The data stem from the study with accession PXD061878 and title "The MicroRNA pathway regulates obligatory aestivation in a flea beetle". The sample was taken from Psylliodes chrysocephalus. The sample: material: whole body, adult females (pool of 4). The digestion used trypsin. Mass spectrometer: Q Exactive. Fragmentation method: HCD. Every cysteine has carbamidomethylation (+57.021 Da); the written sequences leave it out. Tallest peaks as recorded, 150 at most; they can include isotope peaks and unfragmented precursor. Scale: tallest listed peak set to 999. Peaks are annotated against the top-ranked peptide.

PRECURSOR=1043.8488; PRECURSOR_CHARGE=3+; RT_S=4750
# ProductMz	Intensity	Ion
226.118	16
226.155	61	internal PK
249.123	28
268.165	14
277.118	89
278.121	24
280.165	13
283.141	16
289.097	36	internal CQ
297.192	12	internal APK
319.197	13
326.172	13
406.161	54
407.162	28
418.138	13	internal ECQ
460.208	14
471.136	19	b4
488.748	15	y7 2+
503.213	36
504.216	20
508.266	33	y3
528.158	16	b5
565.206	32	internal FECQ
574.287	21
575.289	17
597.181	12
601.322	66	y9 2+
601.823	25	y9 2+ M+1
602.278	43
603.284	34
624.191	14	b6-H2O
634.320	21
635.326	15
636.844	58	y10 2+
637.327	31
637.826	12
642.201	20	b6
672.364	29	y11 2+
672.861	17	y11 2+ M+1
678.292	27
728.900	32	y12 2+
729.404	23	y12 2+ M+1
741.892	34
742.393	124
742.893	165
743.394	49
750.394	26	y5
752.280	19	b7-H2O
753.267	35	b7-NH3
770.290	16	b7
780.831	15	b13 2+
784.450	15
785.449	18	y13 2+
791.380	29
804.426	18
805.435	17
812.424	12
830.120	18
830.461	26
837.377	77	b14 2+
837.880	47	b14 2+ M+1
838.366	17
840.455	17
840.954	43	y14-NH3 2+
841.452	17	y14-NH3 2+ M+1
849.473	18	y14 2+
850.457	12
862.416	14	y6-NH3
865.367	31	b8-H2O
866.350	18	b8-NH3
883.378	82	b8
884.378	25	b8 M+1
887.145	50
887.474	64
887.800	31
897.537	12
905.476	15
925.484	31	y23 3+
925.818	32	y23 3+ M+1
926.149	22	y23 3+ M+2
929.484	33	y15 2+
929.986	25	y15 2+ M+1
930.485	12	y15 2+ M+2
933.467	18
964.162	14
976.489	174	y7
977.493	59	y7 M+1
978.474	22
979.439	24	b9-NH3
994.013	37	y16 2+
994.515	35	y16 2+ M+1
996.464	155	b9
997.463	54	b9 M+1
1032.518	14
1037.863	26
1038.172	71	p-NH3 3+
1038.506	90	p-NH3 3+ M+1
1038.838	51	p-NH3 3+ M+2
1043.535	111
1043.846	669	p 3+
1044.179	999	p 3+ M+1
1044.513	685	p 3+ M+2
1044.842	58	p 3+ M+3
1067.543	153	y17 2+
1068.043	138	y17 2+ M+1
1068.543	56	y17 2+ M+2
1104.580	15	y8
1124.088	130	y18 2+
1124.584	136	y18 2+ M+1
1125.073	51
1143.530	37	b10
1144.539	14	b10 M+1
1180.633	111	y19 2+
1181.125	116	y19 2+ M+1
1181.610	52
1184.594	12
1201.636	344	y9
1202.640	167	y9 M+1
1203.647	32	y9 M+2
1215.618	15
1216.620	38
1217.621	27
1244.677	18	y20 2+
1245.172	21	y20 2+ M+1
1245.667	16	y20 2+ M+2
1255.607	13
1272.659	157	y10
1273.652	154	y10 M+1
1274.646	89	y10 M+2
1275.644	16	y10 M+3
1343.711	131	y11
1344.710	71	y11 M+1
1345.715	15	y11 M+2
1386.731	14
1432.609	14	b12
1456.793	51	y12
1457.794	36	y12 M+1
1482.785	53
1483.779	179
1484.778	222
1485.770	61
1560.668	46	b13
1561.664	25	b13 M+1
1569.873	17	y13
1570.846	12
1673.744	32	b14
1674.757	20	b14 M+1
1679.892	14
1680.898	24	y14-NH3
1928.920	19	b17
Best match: (-17.03)-QEDDGNKLIFECQLLAAPKPEIEWFR - 99%
Mods: cyclisation to pyroglutamate on the N-terminus
Theoretical neutral mass: 3128.5277 Da
Error: -1.0 ppm
Matched intensity: 75%
Bonds covered: 19 of 25
Observed mass: 3128.525 Da
Residues whose order the peaks leave open: Q1-D3, P20-E21, I22-E23, W24-R26
Further peaks fit a co-eluting peptide: FEEPVPIGPWQGIWEATK [z=2] - b2 277.118, y3 319.197, b3 406.161, b4 503.213, b5 602.278, y5 634.320, y7 804.426, b7 812.424, y10 1215.618